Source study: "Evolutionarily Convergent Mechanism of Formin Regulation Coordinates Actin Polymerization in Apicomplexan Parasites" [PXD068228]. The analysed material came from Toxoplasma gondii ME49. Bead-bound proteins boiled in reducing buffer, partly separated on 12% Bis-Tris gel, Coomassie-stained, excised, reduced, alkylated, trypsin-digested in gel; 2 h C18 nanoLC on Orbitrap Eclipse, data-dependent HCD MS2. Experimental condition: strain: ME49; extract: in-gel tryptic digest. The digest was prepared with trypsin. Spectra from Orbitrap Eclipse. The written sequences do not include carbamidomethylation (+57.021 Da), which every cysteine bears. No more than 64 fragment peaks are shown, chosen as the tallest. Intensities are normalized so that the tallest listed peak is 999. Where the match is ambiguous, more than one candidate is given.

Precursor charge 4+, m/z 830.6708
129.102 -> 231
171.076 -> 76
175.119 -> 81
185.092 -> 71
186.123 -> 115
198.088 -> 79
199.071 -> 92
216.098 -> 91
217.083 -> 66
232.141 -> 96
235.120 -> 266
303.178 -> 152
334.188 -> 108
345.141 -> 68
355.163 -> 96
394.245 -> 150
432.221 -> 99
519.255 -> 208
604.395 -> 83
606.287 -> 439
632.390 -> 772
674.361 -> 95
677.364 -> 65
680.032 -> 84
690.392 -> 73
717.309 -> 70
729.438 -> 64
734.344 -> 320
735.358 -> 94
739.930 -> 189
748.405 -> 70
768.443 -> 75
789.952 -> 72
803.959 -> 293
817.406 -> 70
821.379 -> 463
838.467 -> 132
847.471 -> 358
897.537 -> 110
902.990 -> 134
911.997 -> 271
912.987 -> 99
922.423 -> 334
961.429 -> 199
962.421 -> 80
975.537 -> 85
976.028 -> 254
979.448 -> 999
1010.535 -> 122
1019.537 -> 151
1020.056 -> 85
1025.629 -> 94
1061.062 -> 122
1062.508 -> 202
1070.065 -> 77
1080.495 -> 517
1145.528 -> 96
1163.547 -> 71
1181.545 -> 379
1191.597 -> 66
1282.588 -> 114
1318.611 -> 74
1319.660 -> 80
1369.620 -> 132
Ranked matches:
#1 LGKPHVPPAKPADAVGASEQSTTTGTSQSSEAGR [near certain, 99%]
Modified residues: none; Bond coverage: 24 of 33; Protein match: Serine aminopeptidase S33 domain-containing protein (TGME49_286580, S8F5C0); Protein positions: 223-256; Stretches of unproven order: L1-V6, P8-A9, P11-A14
Fragment ions:
175.119 y1
186.123 internal-GK
198.088 internal-QS-H2O
199.071 internal-SE-H2O
216.098 internal-QS
217.083 internal-SE
232.141 y2
235.120 internal-PH
303.178 y3
334.188 internal-PHV
345.141 internal-SEQ
355.163 internal-PADA
394.245 internal-PPAK
432.221 y4
519.255 y5
604.395 a6
606.287 y6
632.390 b6
680.032 b21+++
690.392 b14++
729.438 b7
734.344 y7
739.930 b15++
768.443 b16++
803.959 b17++
821.379 y8
838.467 b18-H2O++
847.471 b18++
897.537 b9
902.990 b19-H2O++
911.997 b19++
922.423 y9
961.429 y10-H2O
962.421 y10-NH3
976.028 b20++
979.448 y10
1010.535 b21-H2O++
1019.537 b21++
1025.629 b10
1061.062 b22-H2O++
1070.065 b22++
1080.495 y11
1181.545 y12
1282.588 y13
1369.620 y14